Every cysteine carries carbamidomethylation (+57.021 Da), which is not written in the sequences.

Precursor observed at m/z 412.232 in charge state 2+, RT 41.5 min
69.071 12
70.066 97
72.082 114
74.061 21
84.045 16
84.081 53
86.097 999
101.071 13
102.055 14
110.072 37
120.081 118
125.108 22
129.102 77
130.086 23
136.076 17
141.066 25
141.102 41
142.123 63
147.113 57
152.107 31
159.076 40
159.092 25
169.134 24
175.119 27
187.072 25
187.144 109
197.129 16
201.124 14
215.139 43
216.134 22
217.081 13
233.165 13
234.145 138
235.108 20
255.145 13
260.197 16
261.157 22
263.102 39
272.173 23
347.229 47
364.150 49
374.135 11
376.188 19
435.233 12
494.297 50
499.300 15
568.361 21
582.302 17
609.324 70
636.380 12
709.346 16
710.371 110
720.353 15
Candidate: LTDFLSK, probability 99%
Matched intensity: 72% | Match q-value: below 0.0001 | Protein: Type IV pilus assembly ATPase PilB (pilB, Q1D098) | Location: 49-55 | Observed mass: 822.449 Da
Explained peaks: [(74.06, "imm T"), (84.08, "imm K-NH3"), (86.10, "imm L/I"), (120.08, "imm F"), (129.10, "y1-H2O"), (130.09, "y1-NH3"), (147.11, "y1"), (187.14, "a2"), (197.13, "b2-H2O"), (201.12, "internal LS"), (215.14, "b2"), (216.13, "y2-H2O"), (217.08, "internal TD"), (233.17, "internal FL-CO"), (234.15, "y2"), (235.11, "internal DF-CO"), (261.16, "internal FL"), (263.10, "internal DF"), (347.23, "y3"), (364.15, "internal TDF"), (376.19, "internal DFL"), (494.30, "y4"), (609.32, "y5"), (710.37, "y6")]

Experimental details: The sample was obtained from Myxococcus xanthus DK 1622. The sample: strain: DK1622 derivative. Protease for the digest: trypsin. For these measurements the instrument was Q Exactive.